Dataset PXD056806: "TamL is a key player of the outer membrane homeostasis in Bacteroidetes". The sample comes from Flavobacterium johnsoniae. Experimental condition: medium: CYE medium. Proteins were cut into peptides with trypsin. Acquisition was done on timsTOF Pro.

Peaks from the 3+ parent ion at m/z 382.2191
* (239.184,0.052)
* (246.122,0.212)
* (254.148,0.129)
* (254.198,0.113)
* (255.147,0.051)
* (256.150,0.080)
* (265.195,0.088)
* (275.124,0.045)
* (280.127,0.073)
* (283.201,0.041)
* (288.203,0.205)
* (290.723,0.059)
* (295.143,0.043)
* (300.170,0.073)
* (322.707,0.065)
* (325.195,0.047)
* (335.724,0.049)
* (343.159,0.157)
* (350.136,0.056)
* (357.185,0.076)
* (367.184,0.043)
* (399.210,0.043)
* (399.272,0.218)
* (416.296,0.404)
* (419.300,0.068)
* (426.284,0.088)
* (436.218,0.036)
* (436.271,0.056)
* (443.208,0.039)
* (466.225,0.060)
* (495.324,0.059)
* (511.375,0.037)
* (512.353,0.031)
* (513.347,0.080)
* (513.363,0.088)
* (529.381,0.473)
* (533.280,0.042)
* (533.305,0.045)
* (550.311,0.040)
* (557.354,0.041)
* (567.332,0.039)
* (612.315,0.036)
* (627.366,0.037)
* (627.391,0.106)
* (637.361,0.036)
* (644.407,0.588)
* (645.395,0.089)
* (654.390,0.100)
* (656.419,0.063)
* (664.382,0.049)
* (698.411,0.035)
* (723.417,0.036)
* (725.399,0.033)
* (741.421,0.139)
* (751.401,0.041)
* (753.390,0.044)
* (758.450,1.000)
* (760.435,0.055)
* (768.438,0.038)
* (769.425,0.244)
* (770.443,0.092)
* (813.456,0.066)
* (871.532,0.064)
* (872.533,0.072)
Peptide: SWLNDLKLR
Estimated confidence: secure, 99%
Also possible: none found
Chemical formula: C52H85N15O14 | Calculated monoisotopic mass: 1143.6400 Da | Mass error: -4.0 ppm | Share of listed intensity explained: 56% | Bond coverage: 6 of 8 | Protein match: TonB-linked outer membrane protein, SusC/RagA family (SAMN05444388_102376, A0A1M5J463) | Protein positions: 675-683 | Neutral mass: 1143.635 Da | Order not shown by the fragments: S1-W2, L8-R9
Peak annotations:
246.122: a2
265.195: y4^2
288.203: y2
300.170: int(WL)
322.707: y5^2
343.159: int(LND)
399.272: y3-NH3
416.296: y3
436.271: y7^2
512.353: y4-NH3
529.381: y4
644.407: y5
741.421: y6-NH3
758.450: y6
871.532: y7
872.533: y7+i